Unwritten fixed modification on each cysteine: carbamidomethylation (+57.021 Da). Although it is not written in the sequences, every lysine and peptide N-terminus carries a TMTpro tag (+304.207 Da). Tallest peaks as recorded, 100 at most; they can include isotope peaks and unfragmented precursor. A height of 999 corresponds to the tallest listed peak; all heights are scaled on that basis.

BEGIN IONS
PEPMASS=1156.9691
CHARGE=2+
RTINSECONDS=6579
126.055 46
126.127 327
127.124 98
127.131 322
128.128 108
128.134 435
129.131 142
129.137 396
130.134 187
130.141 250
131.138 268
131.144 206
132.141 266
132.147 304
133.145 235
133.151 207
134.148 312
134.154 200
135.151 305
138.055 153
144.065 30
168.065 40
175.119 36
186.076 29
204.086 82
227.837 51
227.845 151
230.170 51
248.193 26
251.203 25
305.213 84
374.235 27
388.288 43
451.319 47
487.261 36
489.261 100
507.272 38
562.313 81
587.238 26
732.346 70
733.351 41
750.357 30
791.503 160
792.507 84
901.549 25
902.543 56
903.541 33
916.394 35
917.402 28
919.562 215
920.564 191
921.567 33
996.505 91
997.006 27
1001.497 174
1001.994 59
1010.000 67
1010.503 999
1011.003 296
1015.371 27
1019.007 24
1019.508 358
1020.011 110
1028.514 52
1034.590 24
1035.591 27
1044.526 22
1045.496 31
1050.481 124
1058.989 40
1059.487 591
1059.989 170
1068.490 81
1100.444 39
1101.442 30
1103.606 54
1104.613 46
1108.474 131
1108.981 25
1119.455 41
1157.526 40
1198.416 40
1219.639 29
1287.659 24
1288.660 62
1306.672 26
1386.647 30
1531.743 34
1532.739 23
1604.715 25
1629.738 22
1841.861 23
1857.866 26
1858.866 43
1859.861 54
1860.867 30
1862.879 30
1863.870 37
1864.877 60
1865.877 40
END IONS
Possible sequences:
#1 S[Phospho]DQDS[Phospho]DS[Phospho]DQPSRK: good, 90%
Modified residues: phosphorylation on S1, phosphorylation on S5 and phosphorylation on S7
Chemical formula: C71[13C]14H142N21[15N]4O43P3
Monoisotopic mass: 2311.9257 Da
Mass error: -0.9 ppm
Intensity explained: 52%
Backbone bonds with an ion: 5 of 12
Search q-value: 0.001
Species: Homo sapiens
Ions assigned:
128.134: reporter ion
129.137: reporter ion
126.127: reporter ion
127.131: reporter ion
134.148: reporter ion
135.151: reporter ion
132.147: reporter ion
131.138: reporter ion
132.141: reporter ion
130.141: reporter ion
133.145: reporter ion
919.562: y5+
133.151: reporter ion
131.144: reporter ion
134.154: reporter ion
920.564: y5+ isotope
130.134: reporter ion
791.503: y4+
129.131: reporter ion
128.128: reporter ion
489.261: b2-H3PO4+
127.124: reporter ion
305.213: whole tag
792.507: y4+ isotope
732.346: b4-H3PO4+
902.543: y5-NH3+
1103.606: y7-H3PO4+
451.319: y1+
1104.613: y7-H3PO4+ isotope
733.351: b4-H3PO4+ isotope
921.567: y5+ 2nd isotope
903.541: y5-NH3+ isotope
1035.591: y6+ isotope
587.238: b2+
901.549: y5-H2O+
1034.590: y6+

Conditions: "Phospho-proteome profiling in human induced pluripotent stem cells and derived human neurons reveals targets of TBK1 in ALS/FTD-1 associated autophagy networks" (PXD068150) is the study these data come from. Biological source: Homo sapiens. The sample: method: TMTpro 18-plex, Orbitrap HCD MS2. Proteolysis was carried out with trypsin. Fragmentation was carried out by HCD.